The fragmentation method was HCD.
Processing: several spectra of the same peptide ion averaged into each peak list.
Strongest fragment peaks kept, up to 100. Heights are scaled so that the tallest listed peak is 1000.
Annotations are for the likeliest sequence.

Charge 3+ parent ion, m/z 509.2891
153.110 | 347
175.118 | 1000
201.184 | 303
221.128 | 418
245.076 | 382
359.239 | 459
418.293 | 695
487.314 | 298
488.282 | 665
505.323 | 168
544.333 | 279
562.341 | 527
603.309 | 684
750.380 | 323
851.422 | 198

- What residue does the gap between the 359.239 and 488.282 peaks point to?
  The observed gap, 129.043, agrees with the residue mass of glutamate (E), 129.043.

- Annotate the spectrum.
  - 175.118: y1 +R
- 359.239: y3 +LA
- 488.282: y4 +E
- 603.309: y5 +D
- 750.380: y6 +F
- 851.422: y7 +T
- 418.293: b1 +[iTRAQ8plex]-I
- 505.323: b2 +S
- 562.341: b3 +G
- 487.314: b2-18
- 544.333: b3-18
- 245.076: internal-DE

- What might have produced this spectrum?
  [iTRAQ8plex]-ISGLTFDELAR
Reliability: 99%
Other contenders: nothing close